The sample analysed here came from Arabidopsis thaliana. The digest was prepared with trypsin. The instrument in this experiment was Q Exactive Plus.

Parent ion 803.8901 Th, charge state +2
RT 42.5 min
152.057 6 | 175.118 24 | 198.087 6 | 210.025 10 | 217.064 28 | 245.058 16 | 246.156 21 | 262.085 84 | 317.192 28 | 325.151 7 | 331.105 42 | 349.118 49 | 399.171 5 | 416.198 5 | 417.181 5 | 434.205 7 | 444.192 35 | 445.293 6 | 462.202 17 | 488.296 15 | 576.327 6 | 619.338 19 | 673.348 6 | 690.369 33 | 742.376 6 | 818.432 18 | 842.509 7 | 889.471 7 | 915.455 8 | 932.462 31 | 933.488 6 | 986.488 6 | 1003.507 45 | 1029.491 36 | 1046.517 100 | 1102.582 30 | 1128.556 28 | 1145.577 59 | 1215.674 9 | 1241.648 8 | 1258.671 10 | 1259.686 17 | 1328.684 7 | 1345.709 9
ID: M(ox)NSLVNNQAMK(carb)AAR (fairly high)
Precursor error: -3.7 ppm
Matched intensity: 77%
Cleavages seen: 12 of 13
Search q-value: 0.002
Measured neutral mass: 1605.766 Da
Order taken from the database: M1-N2
Explained peaks:
y1 175.118
y2 246.156
y3 317.192
y4 488.296
y5 619.338
y6 690.369
y7 818.432
y8 932.462
y9 1046.517
y10 1145.577
y11 1258.671
y12 1345.709
y12^2+ 673.348
b2 262.085
b3 349.118
b4 462.202
y8-NH3 915.455
y9-NH3 1029.491
y10-NH3 1128.556
y11-NH3 1241.648
y12-NH3 1328.684
b2-CH4SO 198.087
b2-NH3 245.058
b3-H2O 331.105
b4-H2O 444.192
a4 434.205